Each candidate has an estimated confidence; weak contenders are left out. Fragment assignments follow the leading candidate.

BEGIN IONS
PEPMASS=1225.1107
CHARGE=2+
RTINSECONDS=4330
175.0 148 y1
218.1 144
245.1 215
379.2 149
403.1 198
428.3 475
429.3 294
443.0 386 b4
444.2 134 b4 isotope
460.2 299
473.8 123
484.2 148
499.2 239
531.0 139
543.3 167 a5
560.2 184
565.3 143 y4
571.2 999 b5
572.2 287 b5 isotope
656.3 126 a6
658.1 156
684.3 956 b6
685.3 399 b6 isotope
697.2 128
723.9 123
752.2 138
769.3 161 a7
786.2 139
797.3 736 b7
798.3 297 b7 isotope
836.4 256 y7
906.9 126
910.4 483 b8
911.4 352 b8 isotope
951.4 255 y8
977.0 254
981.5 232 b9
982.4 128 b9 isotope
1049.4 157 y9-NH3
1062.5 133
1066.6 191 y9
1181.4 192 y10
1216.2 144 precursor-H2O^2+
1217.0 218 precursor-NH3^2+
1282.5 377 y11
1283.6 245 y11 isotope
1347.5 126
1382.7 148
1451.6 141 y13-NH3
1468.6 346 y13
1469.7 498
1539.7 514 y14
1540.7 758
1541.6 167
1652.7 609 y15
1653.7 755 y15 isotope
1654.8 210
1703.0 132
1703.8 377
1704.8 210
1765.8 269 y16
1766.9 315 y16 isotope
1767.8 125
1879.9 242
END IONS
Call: [Formyl]-GGYHQLIIASVTDDDATVYQVR (prob. 0.75)
Neutral mass: 2448.207 Da

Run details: The sample was prepared from Homo sapiens. Sample details: material: skeletal muscle biopsy; clinical group: healthy (no neuromuscular disorder); extract: whole tissue protein lysate, tryptic digest. The enzyme used for digestion was trypsin. MS2 spectra: HCD, acquired on Orbitrap Fusion Lumos. The fragment scans are low resolution (about ±0.5 m/z).